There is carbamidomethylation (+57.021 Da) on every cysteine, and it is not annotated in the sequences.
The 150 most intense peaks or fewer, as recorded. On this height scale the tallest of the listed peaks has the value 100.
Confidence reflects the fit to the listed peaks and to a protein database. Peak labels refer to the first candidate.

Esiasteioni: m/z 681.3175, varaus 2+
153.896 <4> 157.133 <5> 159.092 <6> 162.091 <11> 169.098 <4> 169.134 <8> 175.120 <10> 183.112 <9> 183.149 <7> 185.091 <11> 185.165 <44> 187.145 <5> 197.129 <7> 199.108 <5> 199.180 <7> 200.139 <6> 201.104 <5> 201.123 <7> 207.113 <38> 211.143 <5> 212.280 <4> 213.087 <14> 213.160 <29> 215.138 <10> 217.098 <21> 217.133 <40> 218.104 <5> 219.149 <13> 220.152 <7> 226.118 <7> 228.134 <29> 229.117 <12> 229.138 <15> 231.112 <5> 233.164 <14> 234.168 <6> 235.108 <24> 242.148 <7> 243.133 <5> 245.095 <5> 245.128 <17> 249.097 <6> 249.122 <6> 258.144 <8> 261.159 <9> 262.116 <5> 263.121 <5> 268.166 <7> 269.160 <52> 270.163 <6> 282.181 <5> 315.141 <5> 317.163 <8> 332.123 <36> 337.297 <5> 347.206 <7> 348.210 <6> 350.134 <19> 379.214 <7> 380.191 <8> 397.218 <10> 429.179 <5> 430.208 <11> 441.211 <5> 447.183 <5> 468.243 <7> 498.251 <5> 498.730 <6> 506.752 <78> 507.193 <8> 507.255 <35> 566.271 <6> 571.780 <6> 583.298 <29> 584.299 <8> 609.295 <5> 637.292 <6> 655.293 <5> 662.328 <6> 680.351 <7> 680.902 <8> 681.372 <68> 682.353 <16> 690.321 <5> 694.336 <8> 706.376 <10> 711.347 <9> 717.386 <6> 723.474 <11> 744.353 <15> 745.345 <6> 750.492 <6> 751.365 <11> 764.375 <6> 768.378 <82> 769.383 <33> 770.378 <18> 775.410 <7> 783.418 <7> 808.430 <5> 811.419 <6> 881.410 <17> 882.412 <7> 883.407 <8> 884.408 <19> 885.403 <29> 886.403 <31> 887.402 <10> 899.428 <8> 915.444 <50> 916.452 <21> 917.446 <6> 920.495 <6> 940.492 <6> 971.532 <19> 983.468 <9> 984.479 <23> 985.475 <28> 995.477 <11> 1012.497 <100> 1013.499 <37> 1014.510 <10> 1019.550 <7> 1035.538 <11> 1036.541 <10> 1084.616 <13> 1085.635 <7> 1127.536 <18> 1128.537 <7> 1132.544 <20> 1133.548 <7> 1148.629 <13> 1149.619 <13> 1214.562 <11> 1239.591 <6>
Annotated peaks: immonium W = 159.092, int(DP-CO) = 185.091, a2 = 207.113, int(DP) = 213.087, b2-H2O = 217.098, int(PF-CO) = 217.133, b2-H2O 13C = 218.104, b2 = 235.108, int(PF) = 245.128, y2 = 269.160, y2 13C = 270.163, b3-H2O = 332.123, b3 = 350.134, y3-NH3 = 380.191, y3 = 397.218, b4-H2O = 429.179, int(PFGQ) = 430.208, b4 = 447.183, y8^2+ = 506.752, y8^2+ 13C = 507.255, y4-NH3 = 566.271, y4 = 583.298, y4 13C = 584.299, y5-NH3 = 694.336, y6 = 768.378, y6 13C = 769.383, y7 = 915.444, y7 13C = 916.452, y8-NH3 = 995.477, y8 = 1012.497, y8 13C = 1013.499, y8 13C2 = 1014.510, y10 = 1214.562
Interpretation: FSDPFGQWQHL
Match probability: 0.99
Other contenders: none
Calculated mass: 1360.6200 Da
Share of listed intensity explained: 45%
Protein match: Glutamine synthetase (glnA, O66514)
Peptide ends: one end was not made by the enzyme
Order not fixed by the main ion series: G6-Q7, H10-L11

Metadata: Source organism: Aquifex aeolicus. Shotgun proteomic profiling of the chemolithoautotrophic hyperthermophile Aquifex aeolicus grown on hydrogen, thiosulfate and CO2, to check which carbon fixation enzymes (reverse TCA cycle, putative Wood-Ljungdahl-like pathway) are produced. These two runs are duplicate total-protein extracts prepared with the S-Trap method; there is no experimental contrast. The sample: strain: VF5; material: cells; medium: SME mineral medium with H2/CO2 and thiosulfate; time: late exponential phase; extract: soluble fraction. The sample was digested using trypsin. The mass spectrometer used was Q Exactive, with HCD as the fragmentation method.